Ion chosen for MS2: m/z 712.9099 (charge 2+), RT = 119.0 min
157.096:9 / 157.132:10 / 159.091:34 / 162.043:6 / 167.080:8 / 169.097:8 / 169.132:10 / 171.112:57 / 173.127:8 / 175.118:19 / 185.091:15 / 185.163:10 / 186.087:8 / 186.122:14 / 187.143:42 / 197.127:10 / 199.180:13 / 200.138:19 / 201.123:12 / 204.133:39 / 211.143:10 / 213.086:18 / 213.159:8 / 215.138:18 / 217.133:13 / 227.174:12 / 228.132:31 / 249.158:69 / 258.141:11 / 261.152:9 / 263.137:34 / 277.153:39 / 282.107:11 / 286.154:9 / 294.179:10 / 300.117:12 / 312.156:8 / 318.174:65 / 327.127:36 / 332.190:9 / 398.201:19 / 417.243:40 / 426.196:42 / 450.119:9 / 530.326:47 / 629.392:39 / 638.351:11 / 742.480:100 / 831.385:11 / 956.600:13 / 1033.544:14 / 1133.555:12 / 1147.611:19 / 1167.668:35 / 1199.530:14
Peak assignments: 204.13 -> y2 | 318.17 -> y3 | 417.24 -> y4 | 530.33 -> y5 | 629.39 -> y6 | 742.48 -> y7 | 1167.67 -> y11 | 171.11 -> b2 | 258.14 -> b3 | 186.12 -> y2-H2O | 282.11 -> internal SPD-H2O | 300.12 -> internal SPD | 327.13 -> internal PDN | 426.20 -> internal PDNV | 638.35 -> internal PDNVLV
Candidate: GLSPDNVLVLVNGK - confident
Modified residues: none; Elemental formula: C63H109N17O20; Theoretical neutral mass: 1423.8035 Da; Matched intensity: 46%; Cleavages seen: 8 of 13; Observed mass: 1423.805 Da

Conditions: The digestion used trypsin. For these measurements the instrument was Q Exactive.